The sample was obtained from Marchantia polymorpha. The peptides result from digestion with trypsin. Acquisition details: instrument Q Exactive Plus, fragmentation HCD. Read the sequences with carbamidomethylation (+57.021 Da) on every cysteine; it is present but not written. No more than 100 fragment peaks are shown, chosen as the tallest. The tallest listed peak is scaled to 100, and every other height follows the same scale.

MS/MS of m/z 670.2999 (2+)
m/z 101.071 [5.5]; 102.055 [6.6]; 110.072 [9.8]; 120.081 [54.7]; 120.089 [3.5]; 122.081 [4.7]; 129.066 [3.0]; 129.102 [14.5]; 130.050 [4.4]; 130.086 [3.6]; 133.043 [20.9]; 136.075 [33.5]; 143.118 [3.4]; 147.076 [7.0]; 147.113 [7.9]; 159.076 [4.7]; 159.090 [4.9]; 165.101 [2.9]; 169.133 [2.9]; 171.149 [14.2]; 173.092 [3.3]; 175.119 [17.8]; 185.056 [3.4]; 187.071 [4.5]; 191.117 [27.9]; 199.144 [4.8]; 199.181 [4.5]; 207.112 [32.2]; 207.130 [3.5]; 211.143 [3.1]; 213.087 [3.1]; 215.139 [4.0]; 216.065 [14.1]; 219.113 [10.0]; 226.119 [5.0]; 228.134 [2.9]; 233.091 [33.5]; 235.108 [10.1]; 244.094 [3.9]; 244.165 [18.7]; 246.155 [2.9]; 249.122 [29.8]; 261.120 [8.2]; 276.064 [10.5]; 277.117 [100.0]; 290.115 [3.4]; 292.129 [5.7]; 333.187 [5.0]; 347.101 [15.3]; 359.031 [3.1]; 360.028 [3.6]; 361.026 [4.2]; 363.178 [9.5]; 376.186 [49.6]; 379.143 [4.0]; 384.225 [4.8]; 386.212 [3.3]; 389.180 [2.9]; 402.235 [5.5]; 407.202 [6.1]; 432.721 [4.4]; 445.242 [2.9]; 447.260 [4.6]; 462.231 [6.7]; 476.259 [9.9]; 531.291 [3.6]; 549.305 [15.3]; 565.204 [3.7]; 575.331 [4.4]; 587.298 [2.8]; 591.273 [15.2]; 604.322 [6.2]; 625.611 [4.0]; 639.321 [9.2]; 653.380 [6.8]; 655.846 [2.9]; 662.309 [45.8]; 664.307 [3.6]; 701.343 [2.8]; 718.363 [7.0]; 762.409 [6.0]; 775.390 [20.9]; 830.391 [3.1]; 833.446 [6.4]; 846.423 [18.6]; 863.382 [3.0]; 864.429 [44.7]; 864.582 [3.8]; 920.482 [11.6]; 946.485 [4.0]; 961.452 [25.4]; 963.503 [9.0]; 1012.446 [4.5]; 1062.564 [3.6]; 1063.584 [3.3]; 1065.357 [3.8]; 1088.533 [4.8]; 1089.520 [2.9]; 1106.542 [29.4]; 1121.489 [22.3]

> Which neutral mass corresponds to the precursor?
Result 1338.585 Da; calc: (m/z − 1.00728) × 2.

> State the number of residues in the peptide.
12 residues.

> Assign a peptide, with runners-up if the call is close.
AFCDALAEESAR [secure]

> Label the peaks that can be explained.
102.055 immonium E | 120.081 immonium F | 133.043 immonium C(cam) | 175.119 y1 | 191.117 a2 | 219.113 b2 | 246.155 y2 | 333.187 y3 | 347.101 internal CDA | 379.143 b3 | 462.231 y4 | 565.204 b5 | 591.273 y5 | 662.309 y6 | 775.390 y7 | 846.423 y8 | 961.452 y9 | 1121.489 y10

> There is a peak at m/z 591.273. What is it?
That peak, m/z 591.273, is y5: the last 5 residues (EESAR), charge 1+.

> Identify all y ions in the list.
y1, y2, y3, y4, y5, y6, y7, y8, y9 and y10.